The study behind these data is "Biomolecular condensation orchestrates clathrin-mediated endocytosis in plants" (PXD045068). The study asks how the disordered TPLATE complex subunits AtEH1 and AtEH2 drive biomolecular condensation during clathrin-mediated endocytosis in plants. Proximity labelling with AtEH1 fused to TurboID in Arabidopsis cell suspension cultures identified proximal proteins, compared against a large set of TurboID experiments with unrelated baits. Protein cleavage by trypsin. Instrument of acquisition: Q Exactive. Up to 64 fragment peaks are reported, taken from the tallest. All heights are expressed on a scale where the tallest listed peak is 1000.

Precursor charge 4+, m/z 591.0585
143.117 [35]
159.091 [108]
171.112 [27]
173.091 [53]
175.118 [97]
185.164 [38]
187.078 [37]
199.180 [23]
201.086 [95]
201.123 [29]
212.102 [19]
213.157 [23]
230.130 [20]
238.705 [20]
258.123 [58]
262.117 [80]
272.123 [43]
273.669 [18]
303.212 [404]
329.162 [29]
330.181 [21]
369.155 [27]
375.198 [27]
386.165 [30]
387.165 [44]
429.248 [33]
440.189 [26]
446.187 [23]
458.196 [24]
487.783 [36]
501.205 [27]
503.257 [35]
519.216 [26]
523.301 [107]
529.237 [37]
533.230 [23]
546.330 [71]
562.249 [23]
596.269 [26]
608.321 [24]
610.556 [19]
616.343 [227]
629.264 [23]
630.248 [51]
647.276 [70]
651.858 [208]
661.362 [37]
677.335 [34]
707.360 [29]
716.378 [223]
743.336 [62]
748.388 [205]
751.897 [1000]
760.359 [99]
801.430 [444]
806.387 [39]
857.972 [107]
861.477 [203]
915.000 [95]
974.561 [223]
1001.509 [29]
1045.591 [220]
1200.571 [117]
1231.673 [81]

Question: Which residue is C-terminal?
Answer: It is arginine (R).

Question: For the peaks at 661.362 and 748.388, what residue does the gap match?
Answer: For a gap of 87.026, the match is serine (S), with residue mass 87.032.

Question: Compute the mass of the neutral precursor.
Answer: That works out to 2360.205 Da: (m/z − 1.00728) × 4.

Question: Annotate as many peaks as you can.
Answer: 751.90 y13 2+ | 801.43 y14 2+ | 303.21 y2 | 616.34 y10 2+ | 716.38 y12 2+ | 974.56 y8 | 1045.59 y9 | 651.86 y11 2+ | 748.39 y6 | 861.48 y7 | 159.09 Imm-W | 857.97 y15 2+ | 523.30 y9 2+ | 760.36 b8 | 175.12 y1 | 201.09 internal-AE | 915.00 y16 2+ | 1231.67 y10 | 262.12 internal-FN | 546.33 y4 | 647.28 b7 | 743.34 b8-NH3 | 258.12 internal-AW | 173.09 internal-AE-CO | 630.25 b7-NH3 | 387.17 internal-EAW | 272.12 internal-AEA | 185.16 internal-LV-CO | 661.36 y5 | 487.78 y8 2+ | 143.12 internal-VA-CO | 386.17 b5 | 329.16 internal-AWA | 201.12 internal-LS | 369.16 internal-EAW-H2O | 171.11 internal-VA | 375.20 internal-FNL | 213.16 internal-LV | 629.26 b7-H2O | 446.19 internal-SDKD | 533.23 b6 | 273.67 y4 2+

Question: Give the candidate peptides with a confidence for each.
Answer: GAEGAFNLVAEAWALLSDKDKR, probability 99%

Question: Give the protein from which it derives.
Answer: J domain-containing protein (AXX17_At5g52090, A0A178UPU4), residues 102 to 123; number of other genes with the same peptide: 3.

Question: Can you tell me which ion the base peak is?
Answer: Ion y13 2+ is the peak at m/z 751.897: the last 13 residues (AEAWALLSDKDKR), charge 2+.

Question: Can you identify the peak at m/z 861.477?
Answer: Ion y7 is the peak at m/z 861.477: the last 7 residues (LSDKDKR), charge 1+.

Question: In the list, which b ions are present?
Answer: b5, b6, b7 and b8.